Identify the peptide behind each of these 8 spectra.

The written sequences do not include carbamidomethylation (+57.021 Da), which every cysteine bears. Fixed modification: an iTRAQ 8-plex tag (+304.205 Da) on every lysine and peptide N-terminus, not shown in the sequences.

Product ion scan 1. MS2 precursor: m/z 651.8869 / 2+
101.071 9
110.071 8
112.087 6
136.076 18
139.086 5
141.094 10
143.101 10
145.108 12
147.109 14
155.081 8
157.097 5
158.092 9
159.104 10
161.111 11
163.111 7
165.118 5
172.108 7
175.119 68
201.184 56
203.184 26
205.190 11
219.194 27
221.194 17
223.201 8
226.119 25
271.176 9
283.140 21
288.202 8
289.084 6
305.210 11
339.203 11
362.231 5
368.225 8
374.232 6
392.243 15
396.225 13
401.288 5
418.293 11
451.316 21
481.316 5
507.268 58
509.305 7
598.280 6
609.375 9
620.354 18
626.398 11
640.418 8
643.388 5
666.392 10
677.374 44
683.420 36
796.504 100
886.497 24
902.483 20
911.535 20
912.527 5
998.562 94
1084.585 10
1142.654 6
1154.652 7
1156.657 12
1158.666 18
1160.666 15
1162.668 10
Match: SDIGPQILR
ID confidence: secure, 99%
Calculated monoisotopic mass: 1301.7610 Da
Taxon: Phaeodactylum tricornutum
Order not shown by the fragments: P5-Q6
Identified fragments:
101.071 9 Q immonium
110.071 8 ?
112.087 6 R-NH3 immonium
136.076 18 ?
139.086 5 ?
141.094 10 ?
143.101 10 ?
145.108 12 ?
147.109 14 ?
155.081 8 internal-GP
157.097 5 ?
158.092 9 y1-NH3
159.104 10 ?
161.111 11 ?
163.111 7 ?
165.118 5 ?
172.108 7 ?
175.119 68 y1
201.184 56 ?
203.184 26 ?
205.190 11 ?
219.194 27 ?
221.194 17 ?
223.201 8 ?
226.119 25 internal-PQ
271.176 9 y2-NH3
283.140 21 internal-GPQ
288.202 8 y2
289.084 6 ?
305.210 11 tag ion
339.203 11 internal-PQI
362.231 5 ?
368.225 8 ?
374.232 6 ?
392.243 15 b1
396.225 13 internal-IGPQ
401.288 5 y3
418.293 11 ?
451.316 21 ?
481.316 5 ?
507.268 58 b2
509.305 7 ?
598.280 6 ?
609.375 9 y5-NH3
620.354 18 b3
626.398 11 y5
640.418 8 ?
643.388 5 ?
666.392 10 y6-NH3
677.374 44 b4
683.420 36 y6
796.504 100 y7
886.497 24 ?
902.483 20 b6
911.535 20 y8
912.527 5 ?
998.562 94 ?
1084.585 10 ?
1142.654 6 ?
1154.652 7 ?
1156.657 12 ?
1158.666 18 ?
1160.666 15 ?
1162.668 10 ?

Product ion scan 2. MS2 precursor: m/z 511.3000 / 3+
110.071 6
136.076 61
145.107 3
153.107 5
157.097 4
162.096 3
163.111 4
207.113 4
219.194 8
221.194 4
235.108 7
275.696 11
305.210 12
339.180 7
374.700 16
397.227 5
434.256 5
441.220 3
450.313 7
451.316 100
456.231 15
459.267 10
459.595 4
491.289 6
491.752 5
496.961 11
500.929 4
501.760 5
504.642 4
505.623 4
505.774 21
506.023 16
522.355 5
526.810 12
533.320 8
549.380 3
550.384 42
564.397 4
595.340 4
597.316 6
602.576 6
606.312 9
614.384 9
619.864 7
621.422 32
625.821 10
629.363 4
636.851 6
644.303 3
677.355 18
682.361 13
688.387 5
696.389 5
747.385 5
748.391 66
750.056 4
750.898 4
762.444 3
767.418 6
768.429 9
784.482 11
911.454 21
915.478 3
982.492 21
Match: WDAAYAVK
ID confidence: secure, 99%
Calculated monoisotopic mass: 1530.8656 Da
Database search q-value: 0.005
Taxon: Phaeodactylum tricornutum
Order not shown by the fragments: none
Identified fragments:
110.071 6 ?
136.076 61 Y immonium
145.107 3 ?
153.107 5 ?
157.097 4 ?
162.096 3 ?
163.111 4 ?
207.113 4 internal-AY-CO
219.194 8 ?
221.194 4 ?
235.108 7 internal-AY
275.696 11 y2++
305.210 12 tag ion
339.180 7 ?
374.700 16 ?
397.227 5 ?
434.256 5 ?
441.220 3 ?
450.313 7 ?
451.316 100 y1
456.231 15 ?
459.267 10 ?
459.595 4 ?
491.289 6 b1
491.752 5 ?
496.961 11 ?
500.929 4 ?
501.760 5 ?
504.642 4 ?
505.623 4 p-NH3+++
505.774 21 ?
506.023 16 ?
522.355 5 ?
526.810 12 ?
533.320 8 ?
549.380 3 ?
550.384 42 y2
564.397 4 ?
595.340 4 ?
597.316 6 ?
602.576 6 ?
606.312 9 b2
614.384 9 ?
619.864 7 ?
621.422 32 y3
625.821 10 ?
629.363 4 ?
636.851 6 ?
644.303 3 ?
677.355 18 b3
682.361 13 ?
688.387 5 ?
696.389 5 ?
747.385 5 ?
748.391 66 b4
750.056 4 ?
750.898 4 ?
762.444 3 ?
767.418 6 ?
768.429 9 ?
784.482 11 y4
911.454 21 b5
915.478 3 ?
982.492 21 b6

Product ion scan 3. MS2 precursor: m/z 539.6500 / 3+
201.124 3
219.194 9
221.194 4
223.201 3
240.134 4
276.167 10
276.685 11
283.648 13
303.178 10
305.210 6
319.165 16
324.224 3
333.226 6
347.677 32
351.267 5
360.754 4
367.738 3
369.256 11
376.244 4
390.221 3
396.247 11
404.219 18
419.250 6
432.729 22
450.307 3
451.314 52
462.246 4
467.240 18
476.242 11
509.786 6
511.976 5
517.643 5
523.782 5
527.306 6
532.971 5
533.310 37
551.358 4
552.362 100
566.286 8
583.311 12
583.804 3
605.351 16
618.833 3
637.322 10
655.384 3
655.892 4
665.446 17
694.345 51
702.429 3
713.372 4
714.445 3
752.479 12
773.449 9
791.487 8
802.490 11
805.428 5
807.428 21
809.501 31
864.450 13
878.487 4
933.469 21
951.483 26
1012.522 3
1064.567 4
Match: NM(+15.99)AGLGSLTK via the M+1 peak
ID confidence: secure, 99%
Calculated monoisotopic mass: 1614.9225 Da
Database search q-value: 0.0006
Taxon: Phaeodactylum tricornutum
Order not shown by the fragments: none
Identified fragments:
201.124 3 internal-SL
219.194 9 ?
221.194 4 ?
223.201 3 ?
240.134 4 ?
276.167 10 ?
276.685 11 y2++
283.648 13 ?
303.178 10 ?
305.210 6 tag ion
319.165 16 ?
324.224 3 y3-H2O++
333.226 6 y3++
347.677 32 ?
351.267 5 ?
360.754 4 ?
367.738 3 y4-H2O++
369.256 11 ?
376.244 4 ?
390.221 3 ?
396.247 11 y5-H2O++
404.219 18 ?
419.250 6 b1
432.729 22 ?
450.307 3 ?
451.314 52 y1
462.246 4 ?
467.240 18 ?
476.242 11 ?
509.786 6 ?
511.976 5 ?
517.643 5 ?
523.782 5 ?
527.306 6 ?
532.971 5 ?
533.310 37 p-H2O+++
551.358 4 ?
552.362 100 y2
566.286 8 b2
583.311 12 ?
583.804 3 ?
605.351 16 ?
618.833 3 ?
637.322 10 b3
655.384 3 ?
655.892 4 ?
665.446 17 y3
694.345 51 b4
702.429 3 ?
713.372 4 ?
714.445 3 ?
752.479 12 y4
773.449 9 ?
791.487 8 y5-H2O
802.490 11 ?
805.428 5 ?
807.428 21 b5
809.501 31 y5
864.450 13 b6
878.487 4 ?
933.469 21 b7-H2O
951.483 26 b7
1012.522 3 ?
1064.567 4 b8

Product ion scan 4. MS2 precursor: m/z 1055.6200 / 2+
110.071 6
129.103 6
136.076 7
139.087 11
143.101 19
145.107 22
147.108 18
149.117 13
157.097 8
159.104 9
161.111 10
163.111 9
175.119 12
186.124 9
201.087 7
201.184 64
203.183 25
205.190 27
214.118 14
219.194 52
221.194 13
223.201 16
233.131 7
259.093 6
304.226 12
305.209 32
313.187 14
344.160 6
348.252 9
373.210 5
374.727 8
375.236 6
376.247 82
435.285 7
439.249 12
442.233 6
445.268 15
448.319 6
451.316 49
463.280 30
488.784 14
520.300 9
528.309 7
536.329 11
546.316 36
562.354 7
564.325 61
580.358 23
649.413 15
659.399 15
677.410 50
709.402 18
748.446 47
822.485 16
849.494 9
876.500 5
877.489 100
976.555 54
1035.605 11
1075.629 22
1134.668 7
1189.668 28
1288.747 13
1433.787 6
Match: ASTIAQ(+0.98)VVNVLEEK
ID confidence: secure, 99%
Calculated monoisotopic mass: 2109.2143 Da
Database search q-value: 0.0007
Taxon: Phaeodactylum tricornutum
Order not shown by the fragments: none
Identified fragments:
110.071 6 ?
129.103 6 ?
136.076 7 ?
139.087 11 ?
143.101 19 ?
145.107 22 ?
147.108 18 ?
149.117 13 ?
157.097 8 ?
159.104 9 ?
161.111 10 ?
163.111 9 ?
175.119 12 ?
186.124 9 internal-VN-CO
201.087 7 internal-AQ(+0.98)
201.184 64 ?
203.183 25 ?
205.190 27 ?
214.118 14 internal-VN
219.194 52 ?
221.194 13 ?
223.201 16 ?
233.131 7 ?
259.093 6 internal-EE
304.226 12 ?
305.209 32 tag ion
313.187 14 internal-VVN
344.160 6 ?
348.252 9 a1
373.210 5 ?
374.727 8 ?
375.236 6 ?
376.247 82 b1
435.285 7 a2
439.249 12 ?
442.233 6 ?
445.268 15 b2-H2O
448.319 6 ?
451.316 49 y1
463.280 30 b2
488.784 14 ?
520.300 9 ?
528.309 7 ?
536.329 11 a3
546.316 36 b3-H2O
562.354 7 y2-H2O
564.325 61 b3
580.358 23 y2
649.413 15 a4
659.399 15 b4-H2O
677.410 50 b4
709.402 18 y3
748.446 47 b5
822.485 16 y4
849.494 9 a6
876.500 5 ?
877.489 100 b6
976.555 54 b7
1035.605 11 y6
1075.629 22 b8
1134.668 7 y7
1189.668 28 b9
1288.747 13 b10
1433.787 6 ?

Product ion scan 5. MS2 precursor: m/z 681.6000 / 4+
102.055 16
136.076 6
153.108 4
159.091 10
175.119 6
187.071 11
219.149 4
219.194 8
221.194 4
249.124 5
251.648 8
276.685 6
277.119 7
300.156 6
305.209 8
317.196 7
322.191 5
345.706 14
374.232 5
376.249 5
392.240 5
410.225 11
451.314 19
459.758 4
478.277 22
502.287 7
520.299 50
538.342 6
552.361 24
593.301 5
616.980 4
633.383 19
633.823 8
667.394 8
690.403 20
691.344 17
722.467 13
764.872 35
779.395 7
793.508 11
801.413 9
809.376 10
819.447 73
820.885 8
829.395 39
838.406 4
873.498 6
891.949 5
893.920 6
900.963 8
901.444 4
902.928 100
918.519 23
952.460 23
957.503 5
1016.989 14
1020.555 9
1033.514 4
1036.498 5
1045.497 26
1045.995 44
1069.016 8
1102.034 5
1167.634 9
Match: SQLGEVFEFDRTSLESDGVFR via the M+1 peak
ID confidence: secure, 99%
Calculated monoisotopic mass: 2721.3553 Da
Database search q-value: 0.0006
Taxon: Phaeodactylum tricornutum
Order not shown by the fragments: R11-S13, E15-S16, G18-V19
Identified fragments:
102.055 16 E immonium
136.076 6 ?
153.108 4 ?
159.091 10 ?
175.119 6 y1
187.071 11 internal-GE
219.149 4 ?
219.194 8 ?
221.194 4 ?
249.124 5 internal-FE-CO
251.648 8 ?
276.685 6 ?
277.119 7 internal-FE
300.156 6 internal-LGE
305.209 8 ?
317.196 7 ?
322.191 5 y2
345.706 14 ?
374.232 5 ?
376.249 5 ?
392.240 5 b1
410.225 11 ?
451.314 19 ?
459.758 4 ?
478.277 22 y4
502.287 7 b2-H2O
520.299 50 b2
538.342 6 ?
552.361 24 ?
593.301 5 y5
616.980 4 ?
633.383 19 b3
633.823 8 y11++
667.394 8 ?
690.403 20 b4
691.344 17 y12++
722.467 13 ?
764.872 35 y13++
779.395 7 ?
793.508 11 ?
801.413 9 ?
809.376 10 y7
819.447 73 b5
820.885 8 y14-NH3++
829.395 39 y14++
838.406 4 ?
873.498 6 ?
891.949 5 b13-H2O++
893.920 6 y15-H2O++
900.963 8 b13++
901.444 4 ?
902.928 100 y15++
918.519 23 b6
952.460 23 y16++
957.503 5 b14++
1016.989 14 y17++
1020.555 9 ?
1033.514 4 ?
1036.498 5 y18-H2O++
1045.497 26 y18++
1045.995 44 y18++ isotope
1069.016 8 ?
1102.034 5 y19++
1167.634 9 ?

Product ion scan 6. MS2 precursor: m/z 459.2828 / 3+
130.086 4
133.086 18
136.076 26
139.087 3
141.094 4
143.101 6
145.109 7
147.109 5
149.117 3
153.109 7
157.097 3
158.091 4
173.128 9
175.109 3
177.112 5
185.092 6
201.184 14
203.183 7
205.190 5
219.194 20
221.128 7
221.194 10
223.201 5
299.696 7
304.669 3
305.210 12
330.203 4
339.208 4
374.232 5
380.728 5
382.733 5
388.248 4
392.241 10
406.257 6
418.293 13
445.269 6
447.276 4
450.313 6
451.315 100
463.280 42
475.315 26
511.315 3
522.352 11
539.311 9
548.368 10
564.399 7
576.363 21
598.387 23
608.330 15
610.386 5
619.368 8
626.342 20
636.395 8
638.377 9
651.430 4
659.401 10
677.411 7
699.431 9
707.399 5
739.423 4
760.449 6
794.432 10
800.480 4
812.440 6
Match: SFSLNAK via the M+1 peak
ID confidence: probable, 95%
Calculated monoisotopic mass: 1373.8128 Da
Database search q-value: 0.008
Order not shown by the fragments: none
Identified fragments:
130.086 4 ?
133.086 18 ?
136.076 26 ?
139.087 3 ?
141.094 4 ?
143.101 6 ?
145.109 7 ?
147.109 5 ?
149.117 3 ?
153.109 7 ?
157.097 3 ?
158.091 4 ?
173.128 9 ?
175.109 3 ?
177.112 5 ?
185.092 6 ?
201.184 14 ?
203.183 7 ?
205.190 5 ?
219.194 20 ?
221.128 7 ?
221.194 10 ?
223.201 5 ?
299.696 7 ?
304.669 3 ?
305.210 12 tag ion
330.203 4 ?
339.208 4 ?
374.232 5 ?
380.728 5 ?
382.733 5 ?
388.248 4 ?
392.241 10 b1
406.257 6 ?
418.293 13 ?
445.269 6 ?
447.276 4 ?
450.313 6 ?
451.315 100 y1
463.280 42 ?
475.315 26 ?
511.315 3 a2
522.352 11 y2
539.311 9 b2
548.368 10 ?
564.399 7 ?
576.363 21 ?
598.387 23 ?
608.330 15 b3-H2O
610.386 5 ?
619.368 8 y3-NH3
626.342 20 b3
636.395 8 y3
638.377 9 ?
651.430 4 ?
659.401 10 ?
677.411 7 ?
699.431 9 ?
707.399 5 ?
739.423 4 b4
760.449 6 ?
794.432 10 ?
800.480 4 ?
812.440 6 ?
Probably mixed in: TGITTFK [z=3] - 463.280 -> b2 | 576.363 -> b3 | 598.387 -> y2 | 677.411 -> b4 | 699.431 -> y3 | 800.480 -> y4

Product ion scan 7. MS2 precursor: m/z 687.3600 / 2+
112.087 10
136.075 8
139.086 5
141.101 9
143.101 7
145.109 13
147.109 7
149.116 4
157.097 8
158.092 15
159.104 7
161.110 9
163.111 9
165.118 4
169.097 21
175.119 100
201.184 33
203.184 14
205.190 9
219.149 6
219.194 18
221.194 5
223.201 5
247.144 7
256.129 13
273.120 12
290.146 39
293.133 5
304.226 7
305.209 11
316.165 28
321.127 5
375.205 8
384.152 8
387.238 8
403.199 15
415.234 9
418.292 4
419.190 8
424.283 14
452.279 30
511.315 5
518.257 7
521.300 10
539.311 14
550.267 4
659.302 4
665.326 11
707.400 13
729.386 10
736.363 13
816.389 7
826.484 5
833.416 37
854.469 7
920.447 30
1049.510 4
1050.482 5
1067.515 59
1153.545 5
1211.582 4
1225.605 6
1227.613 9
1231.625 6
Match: FSPAFVEDR via the M+2 peak
ID confidence: secure, 99%
Calculated monoisotopic mass: 1370.7137 Da
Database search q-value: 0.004
Taxon: Phaeodactylum tricornutum
Order not shown by the fragments: none
Identified fragments:
112.087 10 R-NH3 immonium
136.075 8 ?
139.086 5 ?
141.101 9 internal-PA-CO
143.101 7 ?
145.109 13 ?
147.109 7 ?
149.116 4 ?
157.097 8 ?
158.092 15 y1-NH3
159.104 7 ?
161.110 9 ?
163.111 9 ?
165.118 4 ?
169.097 21 internal-PA
175.119 100 y1
201.184 33 ?
203.184 14 ?
205.190 9 ?
219.149 6 internal-FV-CO
219.194 18 ?
221.194 5 ?
223.201 5 ?
247.144 7 internal-FV
256.129 13 internal-SPA
273.120 12 y2-NH3
290.146 39 y2
293.133 5 ?
304.226 7 ?
305.209 11 ?
316.165 28 internal-PAF
321.127 5 ?
375.205 8 ?
384.152 8 ?
387.238 8 ?
403.199 15 internal-SPAF
415.234 9 internal-PAFV
418.292 4 ?
419.190 8 y3
424.283 14 a1
452.279 30 b1
511.315 5 a2
518.257 7 y4
521.300 10 b2-H2O
539.311 14 b2
550.267 4 ?
659.302 4 internal-PAFVED
665.326 11 y5
707.400 13 b4
729.386 10 ?
736.363 13 y6
816.389 7 y7-NH3
826.484 5 ?
833.416 37 y7
854.469 7 b5
920.447 30 y8
1049.510 4 ?
1050.482 5 ?
1067.515 59 ?
1153.545 5 ?
1211.582 4 ?
1225.605 6 ?
1227.613 9 ?
1231.625 6 ?

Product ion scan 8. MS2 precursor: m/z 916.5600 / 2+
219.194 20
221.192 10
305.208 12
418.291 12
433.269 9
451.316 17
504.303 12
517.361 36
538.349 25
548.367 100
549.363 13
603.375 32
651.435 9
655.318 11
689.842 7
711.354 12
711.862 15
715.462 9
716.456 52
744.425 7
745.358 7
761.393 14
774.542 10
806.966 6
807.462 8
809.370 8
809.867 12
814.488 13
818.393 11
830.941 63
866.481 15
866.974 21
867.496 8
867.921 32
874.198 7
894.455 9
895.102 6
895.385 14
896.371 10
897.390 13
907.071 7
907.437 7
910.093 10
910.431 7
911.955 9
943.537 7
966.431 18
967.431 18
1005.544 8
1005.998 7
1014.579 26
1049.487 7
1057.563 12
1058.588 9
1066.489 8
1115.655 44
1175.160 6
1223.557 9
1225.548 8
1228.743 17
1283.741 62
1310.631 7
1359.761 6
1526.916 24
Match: GAAVLPEDIIPK via the M+1 peak
ID confidence: secure, 99%
Calculated monoisotopic mass: 1830.1076 Da
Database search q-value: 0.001
Taxon: Phaeodactylum tricornutum
Order not shown by the fragments: G1-A2, P6-D8
Identified fragments:
219.194 20 ?
221.192 10 ?
305.208 12 ?
418.291 12 ?
433.269 9 b2
451.316 17 y1
504.303 12 b3
517.361 36 ?
538.349 25 ?
548.367 100 y2
549.363 13 ?
603.375 32 b4
651.435 9 ?
655.318 11 ?
689.842 7 ?
711.354 12 ?
711.862 15 ?
715.462 9 ?
716.456 52 b5
744.425 7 ?
745.358 7 ?
761.393 14 ?
774.542 10 y4
806.966 6 ?
807.462 8 ?
809.370 8 ?
809.867 12 ?
814.488 13 ?
818.393 11 ?
830.941 63 ?
866.481 15 ?
866.974 21 ?
867.496 8 ?
867.921 32 ?
874.198 7 ?
894.455 9 ?
895.102 6 ?
895.385 14 ?
896.371 10 ?
897.390 13 ?
907.071 7 ?
907.437 7 ?
910.093 10 ?
910.431 7 ?
911.955 9 ?
943.537 7 ?
966.431 18 ?
967.431 18 ?
1005.544 8 ?
1005.998 7 ?
1014.579 26 ?
1049.487 7 ?
1057.563 12 b8
1058.588 9 ?
1066.489 8 ?
1115.655 44 y7
1175.160 6 ?
1223.557 9 ?
1225.548 8 ?
1228.743 17 y8
1283.741 62 b10
1310.631 7 ?
1359.761 6 ?
1526.916 24 ?

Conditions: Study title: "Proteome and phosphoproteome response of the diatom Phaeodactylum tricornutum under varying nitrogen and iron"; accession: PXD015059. Sample species: Phaeodactylum tricornutum. Proteolysis was carried out with trypsin. For these measurements the instrument was LTQ Orbitrap Velos.